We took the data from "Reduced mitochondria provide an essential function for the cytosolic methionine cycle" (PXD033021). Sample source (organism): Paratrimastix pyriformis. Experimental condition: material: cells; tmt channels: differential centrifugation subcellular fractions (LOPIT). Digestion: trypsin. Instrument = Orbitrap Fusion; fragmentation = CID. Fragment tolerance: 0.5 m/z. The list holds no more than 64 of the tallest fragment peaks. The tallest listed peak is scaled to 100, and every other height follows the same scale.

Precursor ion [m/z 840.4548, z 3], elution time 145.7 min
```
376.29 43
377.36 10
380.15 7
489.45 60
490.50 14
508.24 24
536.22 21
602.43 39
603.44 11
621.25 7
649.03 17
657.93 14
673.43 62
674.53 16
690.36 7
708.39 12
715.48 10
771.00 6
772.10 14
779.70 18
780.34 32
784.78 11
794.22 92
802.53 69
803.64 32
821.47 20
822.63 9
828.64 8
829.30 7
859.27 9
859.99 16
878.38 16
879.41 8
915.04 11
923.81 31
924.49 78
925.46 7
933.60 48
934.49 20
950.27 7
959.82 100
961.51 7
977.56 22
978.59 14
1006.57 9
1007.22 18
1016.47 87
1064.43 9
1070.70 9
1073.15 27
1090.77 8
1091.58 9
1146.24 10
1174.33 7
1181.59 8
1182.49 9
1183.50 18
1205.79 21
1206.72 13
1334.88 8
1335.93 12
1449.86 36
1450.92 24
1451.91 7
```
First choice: (+229.16)-YDLSIGVLDEDHMEALLK(+229.16) [0.99]
PTMs: a TMT 6/10/11-plex tag on the N-terminus and a TMT 6/10/11-plex tag on K18; Molecular formula: C107[13C]8H185N23[15N]2O35S; Mass error: +1.2 ppm; Share of listed intensity explained: 72%; From protein: Uncharacterized protein (PAPYR_6449, A0ABQ8UHQ2); Location: 302-319; Neutral mass: 2518.343 Da
Assignments: 376.29 (y1); 377.36 (y1 M+1); 489.45 (y2); 490.50 (y2 M+1); 508.24 (b2); 602.43 (y3); 621.25 (b3); 649.03 (y9-H2O++); 657.93 (y9++); 673.43 (y4); 674.53 (y4 M+1); 690.36 (b4-H2O); 708.39 (b4); 715.48 (y10++); 772.10 (y11++); 794.22 (b12++); 802.53 (y5); 803.64 (y5 M+1); 821.47 (b5 or y12++); 878.38 (b6); 879.41 (b6 M+1); 915.04 (b14-H2O++); 923.81 (b14++); 933.60 (y6); 934.49 (y6 M+1); 959.82 (b15++); 977.56 (b7); 978.59 (b7 M+1); 1006.57 (y16++); 1016.47 (b16++); 1070.70 (y7); 1090.77 (b8); 1205.79 (b9); 1206.72 (b9 M+1); 1449.86 (b11); 1450.92 (b11 M+1)